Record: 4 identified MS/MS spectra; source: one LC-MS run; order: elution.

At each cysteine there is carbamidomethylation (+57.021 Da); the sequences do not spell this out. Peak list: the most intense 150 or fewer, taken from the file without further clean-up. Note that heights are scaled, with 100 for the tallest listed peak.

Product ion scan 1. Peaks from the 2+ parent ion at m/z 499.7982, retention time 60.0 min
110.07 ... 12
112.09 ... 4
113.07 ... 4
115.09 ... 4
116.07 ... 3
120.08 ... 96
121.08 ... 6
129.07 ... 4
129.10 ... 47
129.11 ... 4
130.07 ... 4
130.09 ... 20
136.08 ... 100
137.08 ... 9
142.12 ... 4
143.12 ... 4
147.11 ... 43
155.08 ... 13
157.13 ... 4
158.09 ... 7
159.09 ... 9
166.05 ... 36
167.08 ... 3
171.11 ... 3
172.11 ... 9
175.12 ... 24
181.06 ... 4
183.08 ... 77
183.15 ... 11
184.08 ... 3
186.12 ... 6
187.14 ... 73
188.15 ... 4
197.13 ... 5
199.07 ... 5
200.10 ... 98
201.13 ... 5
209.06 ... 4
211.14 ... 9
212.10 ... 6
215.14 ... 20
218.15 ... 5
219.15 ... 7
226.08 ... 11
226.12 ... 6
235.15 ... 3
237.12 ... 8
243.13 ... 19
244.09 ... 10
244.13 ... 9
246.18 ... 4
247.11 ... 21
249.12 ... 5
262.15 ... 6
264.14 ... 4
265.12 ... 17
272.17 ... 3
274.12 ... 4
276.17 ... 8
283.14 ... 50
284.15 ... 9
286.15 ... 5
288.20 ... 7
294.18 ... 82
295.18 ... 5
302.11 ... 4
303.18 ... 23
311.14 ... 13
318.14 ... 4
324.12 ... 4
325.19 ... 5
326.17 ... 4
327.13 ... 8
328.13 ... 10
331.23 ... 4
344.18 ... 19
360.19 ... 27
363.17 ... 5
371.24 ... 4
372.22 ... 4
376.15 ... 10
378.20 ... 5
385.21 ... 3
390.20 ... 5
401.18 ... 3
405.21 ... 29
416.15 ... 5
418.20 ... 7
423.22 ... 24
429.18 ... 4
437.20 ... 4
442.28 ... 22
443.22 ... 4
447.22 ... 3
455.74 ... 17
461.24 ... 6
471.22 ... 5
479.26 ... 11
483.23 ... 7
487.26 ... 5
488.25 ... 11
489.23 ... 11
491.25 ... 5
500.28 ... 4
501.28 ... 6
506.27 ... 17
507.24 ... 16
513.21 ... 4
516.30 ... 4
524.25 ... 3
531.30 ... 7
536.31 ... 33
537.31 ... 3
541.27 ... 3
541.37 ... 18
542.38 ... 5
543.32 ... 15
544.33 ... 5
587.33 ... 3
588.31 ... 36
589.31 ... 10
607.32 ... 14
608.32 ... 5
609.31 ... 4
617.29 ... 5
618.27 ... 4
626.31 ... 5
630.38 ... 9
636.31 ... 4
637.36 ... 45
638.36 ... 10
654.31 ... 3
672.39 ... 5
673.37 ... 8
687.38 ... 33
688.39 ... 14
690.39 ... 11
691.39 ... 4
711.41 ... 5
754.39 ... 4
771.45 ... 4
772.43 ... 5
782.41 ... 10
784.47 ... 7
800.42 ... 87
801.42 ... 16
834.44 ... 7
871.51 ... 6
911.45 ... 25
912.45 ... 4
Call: TIQDPLLAK
P(correct): 0.90
Runners-up: none
Modified residues: none; Precursor neutral mass: 997.582 Da
Fragment assignments:
* 187.14 = a2
* 129.10 = y1-H2O
* 147.11 = y1
* 215.14 = b2
* 130.09 = y1-NH3
* 541.37 = y5
* 784.47 = y7
* 201.13 = y2-NH3
* 197.13 = b2-H2O
* 218.15 = y2
* 542.38 = y5 13C
* 325.19 = b3-H2O
* 331.23 = y3
* 188.15 = a2 13C
* 326.17 = b3-NH3
Apparently also in the isolation window: AQYTLEFK, 2+, precursor 500.26. Ions: b2 200.10, y2 294.18, b3 363.17, y3 423.22, y4 536.31, y5 637.36, y6 800.42

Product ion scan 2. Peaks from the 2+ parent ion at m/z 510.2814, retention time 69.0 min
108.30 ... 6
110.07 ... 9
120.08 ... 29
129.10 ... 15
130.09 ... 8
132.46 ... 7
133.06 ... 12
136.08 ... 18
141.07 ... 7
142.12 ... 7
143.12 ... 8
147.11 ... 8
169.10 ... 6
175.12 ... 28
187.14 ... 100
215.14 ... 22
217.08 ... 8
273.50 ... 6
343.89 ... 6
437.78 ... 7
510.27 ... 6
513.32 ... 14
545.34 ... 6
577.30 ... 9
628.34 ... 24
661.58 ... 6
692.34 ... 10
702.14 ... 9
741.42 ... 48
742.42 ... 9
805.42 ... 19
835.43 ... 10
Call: TIIDIM[+15.9949]AAR
P(correct): 0.99
Runners-up: none
Modified residues: oxidation on M6; Precursor neutral mass: 1018.548 Da
Fragment assignments:
* 187.14 = a2
* 741.42 = y7-CH4SO
* 175.12 = y1
* 628.34 = y6-CH4SO
* 215.14 = b2
* 805.42 = y7
* 513.32 = y5-CH4SO
* 692.34 = y6
* 577.30 = y5

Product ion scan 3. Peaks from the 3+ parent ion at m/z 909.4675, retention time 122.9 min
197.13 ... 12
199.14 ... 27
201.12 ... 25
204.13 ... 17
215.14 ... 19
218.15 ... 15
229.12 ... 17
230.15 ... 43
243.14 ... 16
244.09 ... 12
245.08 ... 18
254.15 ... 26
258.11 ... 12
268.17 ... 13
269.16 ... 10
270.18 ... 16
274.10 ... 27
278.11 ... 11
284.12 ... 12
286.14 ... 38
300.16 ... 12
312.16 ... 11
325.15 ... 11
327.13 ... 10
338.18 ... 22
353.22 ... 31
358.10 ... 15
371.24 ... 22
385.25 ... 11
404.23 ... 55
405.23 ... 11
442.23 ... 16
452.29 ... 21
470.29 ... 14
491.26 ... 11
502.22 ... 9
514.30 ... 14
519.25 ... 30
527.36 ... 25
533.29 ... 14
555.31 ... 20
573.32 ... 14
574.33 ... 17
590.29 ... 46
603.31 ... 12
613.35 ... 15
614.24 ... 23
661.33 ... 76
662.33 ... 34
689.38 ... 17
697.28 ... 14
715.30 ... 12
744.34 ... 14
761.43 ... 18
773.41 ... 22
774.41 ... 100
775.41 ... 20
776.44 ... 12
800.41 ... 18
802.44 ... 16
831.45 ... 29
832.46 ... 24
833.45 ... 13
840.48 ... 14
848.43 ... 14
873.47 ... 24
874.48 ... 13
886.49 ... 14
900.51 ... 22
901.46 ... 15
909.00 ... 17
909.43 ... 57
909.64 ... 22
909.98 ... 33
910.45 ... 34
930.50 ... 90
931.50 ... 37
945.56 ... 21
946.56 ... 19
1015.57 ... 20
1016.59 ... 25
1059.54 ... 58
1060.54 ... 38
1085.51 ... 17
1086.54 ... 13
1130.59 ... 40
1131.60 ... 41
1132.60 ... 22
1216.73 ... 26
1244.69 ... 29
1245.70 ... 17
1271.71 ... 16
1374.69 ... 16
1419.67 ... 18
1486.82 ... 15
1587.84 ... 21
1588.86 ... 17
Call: VVATVLEQPADGSADTLEGVLAADSAAR
P(correct): 0.90
Runners-up: none
Modified residues: none; Precursor neutral mass: 2725.381 Da
Fragment assignments:
* 774.41 = y8
* 930.50 = y10
* 661.33 = y7
* 1059.54 = y11
* 404.23 = y4
* 590.29 = y6
* 286.14 = int EGV
* 1060.54 = y11 13C
* 931.50 = y10 13C
* 662.33 = y7 13C
* 353.22 = b4-H2O
* 519.25 = y5
* 274.10 = int SAD
* 199.14 = b2
* 873.47 = y9
* 452.29 = b5-H2O
* 775.41 = y8 13C
* 270.18 = b3
* 470.29 = b5
* 840.48 = b8
* 874.48 = y9 13C
* 300.16 = int LEG
* 284.12 = int PAD
* 258.11 = int AAD
* 385.25 = int ATVL
* 405.23 = y4 13C
* 502.22 = y5-NH3

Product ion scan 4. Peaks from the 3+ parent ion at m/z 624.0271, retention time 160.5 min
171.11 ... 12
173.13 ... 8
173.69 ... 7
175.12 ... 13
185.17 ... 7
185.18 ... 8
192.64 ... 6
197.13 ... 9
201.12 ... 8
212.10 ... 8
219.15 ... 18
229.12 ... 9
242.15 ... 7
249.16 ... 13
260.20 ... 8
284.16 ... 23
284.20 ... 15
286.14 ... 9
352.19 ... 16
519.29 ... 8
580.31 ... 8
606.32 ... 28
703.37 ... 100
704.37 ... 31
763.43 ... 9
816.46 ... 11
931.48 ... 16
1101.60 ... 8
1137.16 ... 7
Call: STLLGLLAGLDLPSTGSVR
P(correct): 0.90
Runners-up: none
Modified residues: none; Precursor neutral mass: 1869.059 Da
Fragment assignments:
* 703.37 = y7
* 704.37 = y7 13C
* 606.32 = y6
* 284.16 = b3-H2O
* 352.19 = y7++
* 931.48 = y9
* 284.20 = int LLG
* 175.12 = y1
* 171.11 = int LG
* 816.46 = y8
* 286.14 = int GLD
* 229.12 = int LD
* 1101.60 = y11
* 519.29 = y5
* 201.12 = int LD-CO
* 242.15 = int LAG

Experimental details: Taxonomy: Cupriavidus metallidurans CH34. Experimental condition: medium: Tris-buffered mineral salt medium with sodium gluconate. For digestion, trypsin was used. Instrument: Orbitrap Exploris 480 (fragmentation by HCD).